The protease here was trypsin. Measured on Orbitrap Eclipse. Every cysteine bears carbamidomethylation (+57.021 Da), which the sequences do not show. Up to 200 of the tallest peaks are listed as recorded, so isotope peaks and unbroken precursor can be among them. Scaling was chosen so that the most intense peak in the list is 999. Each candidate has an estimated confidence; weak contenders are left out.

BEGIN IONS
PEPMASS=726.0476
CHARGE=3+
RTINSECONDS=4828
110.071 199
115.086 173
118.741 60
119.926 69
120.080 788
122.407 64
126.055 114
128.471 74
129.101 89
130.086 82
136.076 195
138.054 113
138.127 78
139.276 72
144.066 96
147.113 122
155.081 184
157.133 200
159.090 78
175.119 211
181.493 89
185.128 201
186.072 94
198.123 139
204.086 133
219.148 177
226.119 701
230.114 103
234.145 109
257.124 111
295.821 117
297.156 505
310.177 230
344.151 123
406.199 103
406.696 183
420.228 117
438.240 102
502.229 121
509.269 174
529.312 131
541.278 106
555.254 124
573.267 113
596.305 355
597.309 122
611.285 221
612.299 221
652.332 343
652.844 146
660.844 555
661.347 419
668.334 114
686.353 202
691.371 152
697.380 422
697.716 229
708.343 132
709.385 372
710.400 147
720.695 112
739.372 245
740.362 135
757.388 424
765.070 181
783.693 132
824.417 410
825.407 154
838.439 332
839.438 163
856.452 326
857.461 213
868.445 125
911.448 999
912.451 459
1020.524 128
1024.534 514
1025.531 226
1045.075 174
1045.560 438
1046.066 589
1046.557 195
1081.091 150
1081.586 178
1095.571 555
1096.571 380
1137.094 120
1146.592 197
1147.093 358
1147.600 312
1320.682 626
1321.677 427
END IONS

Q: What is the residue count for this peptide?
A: A total of 21 residues.

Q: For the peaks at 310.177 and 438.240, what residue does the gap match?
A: It works out to 128.063, which fits glutamine (Q) (residue mass 128.059).

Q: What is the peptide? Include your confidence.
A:
* ALTQSGQAVPQALSDLSAQYK 99%

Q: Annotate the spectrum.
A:
y1-H2O	129.101
y1-NH3	130.086
immonium Y	136.076
y1	147.113
a2	157.133
b2	185.128
internal PQ-CO	198.123
internal PQ	226.119
internal TQ	230.114
internal GQA	257.124
internal PQA	297.156
y2	310.177
y3-H2O	420.228
y3	438.240
y4	509.269
y5	596.305
y5 isotope	597.309
internal PQALSD	612.299
y12-NH3^2+	652.332
y12^2+	660.844
y12^2+ isotope	661.347
b7-H2O	668.334
b7	686.353
y6	709.385
b8-H2O	739.372
b8-NH3	740.362
b8	757.388
y7	824.417
y16^2+	838.439
b9	856.452
b9 isotope	857.461
y8	911.448
y8 isotope	912.451
y9	1024.534
y9 isotope	1025.531
y10	1095.571
y10 isotope	1096.571
y12	1320.682
y12 isotope	1321.677

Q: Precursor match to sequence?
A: The error is +1.7 ppm relative to the theoretical m/z of 726.0463.

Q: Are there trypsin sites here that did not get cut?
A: Missed sites: 0.

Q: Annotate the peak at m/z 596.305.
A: That peak, m/z 596.305, is y5: the last 5 residues (SAQYK), charge 1+.

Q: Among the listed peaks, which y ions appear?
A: y1, y2, y3, y4, y5, y6, y7, y8, y9, y10, y12 and y16.